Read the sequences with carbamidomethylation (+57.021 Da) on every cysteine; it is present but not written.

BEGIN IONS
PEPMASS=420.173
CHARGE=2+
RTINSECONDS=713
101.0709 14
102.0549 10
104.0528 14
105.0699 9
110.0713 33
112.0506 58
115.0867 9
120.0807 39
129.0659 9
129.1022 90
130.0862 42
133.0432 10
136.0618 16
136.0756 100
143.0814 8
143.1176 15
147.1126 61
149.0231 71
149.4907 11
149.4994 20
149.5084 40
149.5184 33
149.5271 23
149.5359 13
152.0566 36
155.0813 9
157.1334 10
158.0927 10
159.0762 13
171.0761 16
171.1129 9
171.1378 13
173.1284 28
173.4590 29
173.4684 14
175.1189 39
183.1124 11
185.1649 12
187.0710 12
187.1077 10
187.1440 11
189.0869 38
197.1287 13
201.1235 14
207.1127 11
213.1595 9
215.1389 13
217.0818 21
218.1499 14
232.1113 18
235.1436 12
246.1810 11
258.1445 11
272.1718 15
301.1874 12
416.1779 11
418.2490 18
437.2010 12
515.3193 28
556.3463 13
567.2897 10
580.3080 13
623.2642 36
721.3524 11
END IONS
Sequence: unknown

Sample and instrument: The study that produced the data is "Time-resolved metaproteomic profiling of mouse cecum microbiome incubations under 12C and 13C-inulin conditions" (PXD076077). Mouse cecal microbial communities were incubated anaerobically in diluted medium with inulin, either unlabeled or uniformly 13C-labeled, to trace substrate assimilation into proteins by proteomic stable isotope probing. Samples were taken over a 24-hour time course (0–24 h) with biological replicates and analysed by label-free metaproteomics. Protease used: trypsin. The fragmentation method was HCD, and the measurements were made on Orbitrap Fusion.